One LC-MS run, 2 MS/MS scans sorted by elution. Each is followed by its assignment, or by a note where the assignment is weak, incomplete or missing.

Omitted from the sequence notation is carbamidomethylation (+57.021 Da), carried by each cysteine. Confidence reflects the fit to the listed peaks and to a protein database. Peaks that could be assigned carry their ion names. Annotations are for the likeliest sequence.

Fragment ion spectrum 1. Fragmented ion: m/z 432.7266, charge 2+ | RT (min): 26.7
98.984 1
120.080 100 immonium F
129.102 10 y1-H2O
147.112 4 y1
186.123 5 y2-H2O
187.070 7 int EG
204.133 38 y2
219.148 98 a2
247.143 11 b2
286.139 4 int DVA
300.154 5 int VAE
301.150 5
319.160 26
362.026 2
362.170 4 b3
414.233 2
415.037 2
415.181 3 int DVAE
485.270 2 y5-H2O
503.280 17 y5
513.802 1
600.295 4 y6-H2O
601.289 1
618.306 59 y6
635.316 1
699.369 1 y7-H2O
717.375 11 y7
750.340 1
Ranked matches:
- FVDVAEGK (weak)
- FVVDAEGK (very weak)

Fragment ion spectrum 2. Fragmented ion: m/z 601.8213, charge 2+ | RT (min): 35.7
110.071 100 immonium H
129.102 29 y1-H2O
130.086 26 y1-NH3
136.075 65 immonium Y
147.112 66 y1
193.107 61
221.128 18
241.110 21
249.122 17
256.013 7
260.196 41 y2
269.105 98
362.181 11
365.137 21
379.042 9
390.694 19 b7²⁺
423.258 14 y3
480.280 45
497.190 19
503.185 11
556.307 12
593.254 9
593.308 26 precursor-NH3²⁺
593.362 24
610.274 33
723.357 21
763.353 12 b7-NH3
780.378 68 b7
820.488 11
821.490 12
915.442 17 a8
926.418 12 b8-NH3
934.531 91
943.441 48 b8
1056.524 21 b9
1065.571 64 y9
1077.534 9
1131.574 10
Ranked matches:
- HAAAWKDYIK (weak)

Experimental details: The peptides result from digestion with trypsin. How were the spectra acquired? On Orbitrap Fusion Lumos, using HCD.